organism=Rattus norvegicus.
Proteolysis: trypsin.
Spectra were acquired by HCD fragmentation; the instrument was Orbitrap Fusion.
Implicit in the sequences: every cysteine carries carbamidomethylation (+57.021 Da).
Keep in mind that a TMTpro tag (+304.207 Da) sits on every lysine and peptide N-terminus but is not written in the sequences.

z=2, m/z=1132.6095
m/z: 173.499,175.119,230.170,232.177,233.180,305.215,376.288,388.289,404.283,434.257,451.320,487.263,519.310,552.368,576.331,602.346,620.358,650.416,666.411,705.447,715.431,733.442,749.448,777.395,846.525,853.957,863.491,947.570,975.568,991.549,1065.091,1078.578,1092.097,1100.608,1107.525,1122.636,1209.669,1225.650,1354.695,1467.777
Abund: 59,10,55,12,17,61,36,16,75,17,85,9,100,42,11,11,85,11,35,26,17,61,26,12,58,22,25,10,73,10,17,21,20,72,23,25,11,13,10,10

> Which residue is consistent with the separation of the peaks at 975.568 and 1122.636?
A gap of 147.068 fits phenylalanine (F), residue mass 147.068.

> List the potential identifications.
VDTILEFSQNM(ox)NTK
ID confidence: 0.99
Lower-ranked matches: -

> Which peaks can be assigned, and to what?
305.215 is cleaved tag, 376.288 is a1, 404.283 is b1, 451.320 is y1, 519.310 is b2, 552.368 is y2, 602.346 is b3-18, 620.358 is b3, 666.411 is y3, 705.447 is a4, 715.431 is b4-18, 733.442 is b4, 749.448 is y4-64, 846.525 is b5, 863.491 is y5-64, 947.570 is a6, 975.568 is b6, 991.549 is y6-64, 1078.578 is y7-64, 1100.608 is precursor-64^2, 1122.636 is b7, 1209.669 is b8, 1225.650 is y8-64, 1354.695 is y9-64, 1467.777 is y10-64